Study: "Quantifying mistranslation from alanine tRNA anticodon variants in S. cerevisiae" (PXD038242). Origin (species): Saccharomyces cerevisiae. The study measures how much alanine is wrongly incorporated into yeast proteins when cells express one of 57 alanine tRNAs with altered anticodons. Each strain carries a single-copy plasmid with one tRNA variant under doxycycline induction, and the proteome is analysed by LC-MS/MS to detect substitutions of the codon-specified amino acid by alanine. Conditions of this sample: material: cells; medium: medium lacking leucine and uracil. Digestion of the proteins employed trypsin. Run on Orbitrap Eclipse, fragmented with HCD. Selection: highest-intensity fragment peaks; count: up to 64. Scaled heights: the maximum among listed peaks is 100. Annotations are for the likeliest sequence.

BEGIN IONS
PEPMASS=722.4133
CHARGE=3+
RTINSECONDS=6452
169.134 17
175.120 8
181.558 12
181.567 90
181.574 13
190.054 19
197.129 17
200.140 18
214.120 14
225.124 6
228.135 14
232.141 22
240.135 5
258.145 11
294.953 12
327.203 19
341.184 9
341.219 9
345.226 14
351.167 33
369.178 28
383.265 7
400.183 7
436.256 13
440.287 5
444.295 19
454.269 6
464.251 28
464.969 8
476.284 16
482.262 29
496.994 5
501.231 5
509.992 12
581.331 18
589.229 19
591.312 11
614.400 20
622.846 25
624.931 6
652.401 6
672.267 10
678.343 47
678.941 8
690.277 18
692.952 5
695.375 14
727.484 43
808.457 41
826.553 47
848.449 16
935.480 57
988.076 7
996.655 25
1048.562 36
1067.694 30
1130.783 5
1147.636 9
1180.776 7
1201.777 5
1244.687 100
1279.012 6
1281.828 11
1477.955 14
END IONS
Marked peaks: 175.120 (y1) | 476.284 (y4) | 591.312 (y5) | 678.343 (y6) | 848.449 (y7) | 935.480 (y8) | 1048.562 (y9) | 1147.636 (y10) | 1244.687 (y11) | 622.846 (y11^2) | 225.124 (b2) | 369.178 (b4) | 482.262 (b5) | 581.331 (b6) | 695.375 (b7) | 808.457 (b8) | 351.167 (b4-18) | 464.251 (b5-18) | 197.129 (a2) | 341.184 (a4) | 454.269 (a5) | 200.140 (NI-28 internal) | 214.120 (VN internal) | 228.135 (NI internal) | 240.135 (SK[Acetyl]-18 internal) | 258.145 (SK[Acetyl] internal) | 327.203 (LVN internal) | 341.219 (NII internal) | 440.287 (LVNI internal)
Putative IDs:
1. [Gln->pyro-Glu]-QLGSLVNIIPVISK[Acetyl]SDSLTR (99%)
PTMs: cyclisation to pyroglutamate on the N-terminus and acetylation on K14
Formula: C96H165N25O31
Calculated mass: 2164.2103 Da
Matched intensity: 53%
Bonds covered: 15 of 19
Organism: Saccharomyces cerevisiae
Measured neutral mass: 2164.218 Da